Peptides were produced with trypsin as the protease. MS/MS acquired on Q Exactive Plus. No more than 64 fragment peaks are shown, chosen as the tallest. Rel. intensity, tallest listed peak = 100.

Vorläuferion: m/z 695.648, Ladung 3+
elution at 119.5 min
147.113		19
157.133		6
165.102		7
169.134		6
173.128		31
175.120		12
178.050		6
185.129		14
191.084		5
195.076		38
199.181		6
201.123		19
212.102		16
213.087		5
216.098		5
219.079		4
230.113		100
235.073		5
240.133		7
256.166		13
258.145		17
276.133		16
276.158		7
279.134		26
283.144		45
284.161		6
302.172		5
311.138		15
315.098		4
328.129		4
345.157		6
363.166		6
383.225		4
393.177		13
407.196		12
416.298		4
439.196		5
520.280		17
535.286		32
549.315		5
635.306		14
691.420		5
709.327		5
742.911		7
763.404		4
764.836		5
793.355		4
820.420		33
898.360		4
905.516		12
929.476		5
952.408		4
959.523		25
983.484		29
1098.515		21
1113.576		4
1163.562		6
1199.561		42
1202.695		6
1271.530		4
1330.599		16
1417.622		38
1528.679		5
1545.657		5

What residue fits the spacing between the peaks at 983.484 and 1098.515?
Peak-to-peak difference 115.031; matches aspartate (D), residue mass 115.027.

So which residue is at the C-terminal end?
That is lysine (K).

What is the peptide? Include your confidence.
* TQYFQSMTDYGKDLMEK	very high

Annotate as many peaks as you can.
147.113	y1 +K
276.158	y2 +E
407.196	y3 +M
520.280	y4 +L
635.306	y5 +D
763.404	y6 +K
820.420	y7 +G
983.484	y8 +Y
1098.515	y9 +D
1199.561	y10 +T
1330.599	y11 +M
1417.622	y12 +S
709.327	y12++
230.113	b2 +TQ
393.177	b3 +Y
258.145	y2-H2O
1528.679	y13-NH3
764.836	y13-NH3++
212.102	b2-H2O
213.087	b2-NH3
191.084	int. SM-CO
216.098	int. QS
219.079	int. SM
276.133	int. FQ
283.144	int. YF-CO
311.138	int. YF
345.157	int. FQS-H2O
363.166	int. FQS
439.196	int. QYF

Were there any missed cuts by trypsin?
After K12; 1 in total.

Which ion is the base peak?
Peak m/z 230.113 -> b2: the first 2 residues (TQ), charge 1+.

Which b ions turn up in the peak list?
b2 and b3.

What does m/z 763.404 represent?
Peak m/z 763.404 -> y6: the last 6 residues (KDLMEK), charge 1+.